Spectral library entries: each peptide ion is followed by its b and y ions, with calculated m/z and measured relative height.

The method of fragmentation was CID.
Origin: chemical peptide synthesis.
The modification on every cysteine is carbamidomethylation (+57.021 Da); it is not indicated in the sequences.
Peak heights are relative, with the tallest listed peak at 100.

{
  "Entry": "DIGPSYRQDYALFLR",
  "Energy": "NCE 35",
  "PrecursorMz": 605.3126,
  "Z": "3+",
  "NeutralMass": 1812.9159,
  "peaks": [[175.119,1,"y1"],[229.118,7,"b2"],[274.681,1,"y4 2+"],[286.140,2,"b3"],[288.203,1,"y2"],[310.200,1,"y5 2+"],[383.193,1,"b4"],[391.732,1,"y6 2+"],[395.198,1,"b7 2+"],[435.271,5,"y3"],[449.245,1,"y7 2+"],[459.227,1,"b8 2+"],[470.225,1,"b5"],[513.274,1,"y8 2+"],[516.741,1,"b9 2+"],[548.355,6,"y4"],[591.325,2,"y9 2+"],[598.273,1,"b10 2+"],[619.393,6,"y5"],[633.791,4,"b11 2+"],[672.857,3,"y10 2+"],[716.373,2,"y11 2+"],[763.867,1,"b13 2+"],[764.899,14,"y12 2+"],[782.456,2,"y6"],[789.389,1,"b7"],[793.410,100,"y13 2+"],[820.409,1,"b14 2+"],[849.952,1,"y14 2+"],[897.483,1,"y7"],[917.448,1,"b8"],[1025.542,1,"y8"],[1032.474,1,"b9"],[1195.538,1,"b10"],[1266.575,1,"b11"],[1344.706,1,"y10"]]
}

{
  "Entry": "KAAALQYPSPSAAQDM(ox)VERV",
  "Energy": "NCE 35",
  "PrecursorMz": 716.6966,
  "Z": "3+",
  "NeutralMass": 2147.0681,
  "peaks": [[228.152,1,"b5 2+"],[271.176,1,"b3"],[274.187,26,"y2"],[292.182,3,"b6 2+"],[325.171,1,"y5 2+"],[342.214,3,"b4"],[382.684,2,"y6 2+"],[403.230,25,"y3"],[422.240,3,"b8 2+"],[446.713,9,"y7 2+"],[455.298,18,"b5"],[465.756,7,"b9 2+"],[482.232,13,"y8 2+"],[502.298,17,"y4"],[514.282,5,"b10 2+"],[517.750,7,"y9 2+"],[557.798,7,"b11 2+"],[561.266,3,"y10 2+"],[583.356,35,"b6"],[593.317,32,"b12 2+"],[609.793,100,"y11 2+"],[628.835,52,"b13 2+"],[649.334,21,"y5"],[653.309,8,"y12 2+"],[692.865,72,"b14 2+"],[701.835,62,"y13 2+"],[746.420,53,"b7"],[750.378,20,"b15 2+"],[764.361,57,"y6"],[783.367,46,"y14 2+"],[823.896,23,"b16 2+"],[843.472,3,"b8"],[847.396,13,"y15 2+"],[873.430,48,"b17 2+"],[892.419,43,"y7"],[930.504,62,"b9"],[937.951,92,"b18 2+"],[963.456,31,"y8"],[974.975,2,"y18 2+"],[1010.494,4,"y19 2+"],[1016.002,22,"b19 2+"],[1027.557,2,"b10"],[1034.494,7,"y9"],[1114.589,7,"b11"],[1121.526,4,"y10"],[1185.626,7,"b12"],[1218.578,9,"y11"],[1256.663,7,"b13"],[1305.610,2,"y12"],[1384.722,2,"b14"],[1402.663,1,"y13"]]
}

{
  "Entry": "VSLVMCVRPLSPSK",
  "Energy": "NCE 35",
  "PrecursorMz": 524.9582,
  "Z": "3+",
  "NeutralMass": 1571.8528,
  "peaks": [[187.108,8,"b2"],[234.145,1,"y2"],[266.160,1,"y5 2+"],[300.192,5,"b3"],[314.687,1,"y6 2+"],[331.198,1,"y3"],[392.737,3,"y7 2+"],[399.260,8,"b4"],[418.230,1,"y4"],[442.272,2,"y8 2+"],[473.254,11,"b8 2+"],[522.287,1,"y9 2+"],[530.301,1,"b5"],[531.314,1,"y5"],[587.807,91,"y10 2+"],[621.839,1,"b11 2+"],[628.366,12,"y6"],[637.341,100,"y11 2+"],[690.331,1,"b6"],[737.399,77,"y13 2+"],[784.468,1,"y7"],[789.400,1,"b7"],[883.536,1,"y8"],[945.501,1,"b8"],[1155.638,1,"b10"]]
}

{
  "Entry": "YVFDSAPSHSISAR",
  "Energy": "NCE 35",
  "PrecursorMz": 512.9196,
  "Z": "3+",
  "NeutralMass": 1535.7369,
  "peaks": [[167.098,1,"y3 2+"],[175.119,1,"y1"],[246.156,1,"y2"],[263.139,100,"b2"],[267.156,1,"y5 2+"],[333.188,4,"y3"],[335.685,3,"y6 2+"],[379.201,1,"y7 2+"],[410.207,11,"b3"],[427.728,46,"y8 2+"],[446.272,2,"y4"],[463.246,22,"y9 2+"],[502.727,2,"b9 2+"],[506.762,15,"y10 2+"],[525.234,7,"b4"],[533.304,4,"y5"],[546.243,1,"b10 2+"],[564.276,51,"y11 2+"],[602.785,2,"b11 2+"],[612.266,3,"b5"],[646.301,1,"b12 2+"],[670.363,1,"y6"],[683.304,7,"b6"],[687.344,23,"y13 2+"],[757.395,2,"y7"],[780.356,1,"b7"],[854.448,9,"y8"],[867.388,1,"b8"],[925.485,1,"y9"],[1012.517,1,"y10"],[1091.479,1,"b10"],[1127.544,1,"y11"]]
}

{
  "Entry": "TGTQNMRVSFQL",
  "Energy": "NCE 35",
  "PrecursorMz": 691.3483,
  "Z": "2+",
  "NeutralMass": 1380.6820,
  "peaks": [[260.124,20,"b3"],[260.160,20,"y2"],[375.219,1,"y6 2+"],[388.183,3,"b4"],[395.187,1,"b7 2+"],[407.229,14,"y3"],[444.721,1,"b8 2+"],[488.237,5,"b9 2+"],[494.261,13,"y4"],[502.226,5,"b5"],[561.772,17,"b10 2+"],[561.790,17,"y9 2+"],[593.329,17,"y5"],[612.314,26,"y10 2+"],[625.801,100,"b11 2+"],[633.266,10,"b6"],[749.430,26,"y6"],[789.367,26,"b7"],[880.471,13,"y7"],[888.436,48,"b8"],[975.468,40,"b9"],[994.514,16,"y8"],[1122.536,61,"b10"],[1122.572,61,"y9"],[1223.620,1,"y10"],[1250.595,1,"b11"]]
}